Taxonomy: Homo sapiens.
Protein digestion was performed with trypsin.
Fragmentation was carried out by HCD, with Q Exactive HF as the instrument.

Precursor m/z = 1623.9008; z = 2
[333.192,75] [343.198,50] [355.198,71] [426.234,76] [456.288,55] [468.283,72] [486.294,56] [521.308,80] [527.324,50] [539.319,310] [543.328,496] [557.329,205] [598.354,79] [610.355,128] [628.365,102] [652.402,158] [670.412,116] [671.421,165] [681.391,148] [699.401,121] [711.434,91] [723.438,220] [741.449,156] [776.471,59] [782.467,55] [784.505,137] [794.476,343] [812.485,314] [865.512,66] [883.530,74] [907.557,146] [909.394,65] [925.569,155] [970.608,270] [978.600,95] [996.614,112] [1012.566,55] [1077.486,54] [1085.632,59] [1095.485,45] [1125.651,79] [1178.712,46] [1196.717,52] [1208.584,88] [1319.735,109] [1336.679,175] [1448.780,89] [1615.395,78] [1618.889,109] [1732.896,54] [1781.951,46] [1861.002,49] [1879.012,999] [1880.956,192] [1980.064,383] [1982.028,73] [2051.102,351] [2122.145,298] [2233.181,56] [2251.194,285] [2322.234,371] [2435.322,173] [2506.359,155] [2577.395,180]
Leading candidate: TISALAIAALAEAATPYGIESFDSVLKPLWK, probability 99%
Modifications: none | Theoretical neutral mass: 3245.7588 Da | Backbone bonds with an ion: 21 of 30 | Source protein: Splicing factor 3B subunit 1 (SF3B1, O75533) | Location: 703-733 | Observed mass: 3245.787 Da
Marked peaks: y2+ (333.19) | int. SALA (343.20) | b4-H2O+ (355.20) | b5-H2O+ (468.28) | b5+ (486.29) | b6-H2O+ (539.32) | y4+ (543.33) | b6+ (557.33) | b7-H2O+ (652.40) | b7+ (670.41) | y5+ (671.42) | b8-H2O+ (723.44) | b8+ (741.45) | y6+ (784.51) | b9-H2O+ (794.48) | b9+ (812.49) | b10-H2O+ (907.56) | b10+ (925.57) | y8+ (970.61) | b11-H2O+ (978.60) | b11+ (996.61) | y9+ (1085.63) | b12+ (1125.65) | y11+ (1319.74) | y12+ (1448.78) | precursor-NH3++ (1615.40) | y14+ (1618.89) | y15+ (1781.95) | y16-H2O+ (1861.00) | y16+ (1879.01) | y17+ (1980.06) | y18+ (2051.10) | y19+ (2122.15) | y20-H2O+ (2233.18) | y20+ (2251.19) | y21+ (2322.23) | y22+ (2435.32) | y23+ (2506.36) | y24+ (2577.40)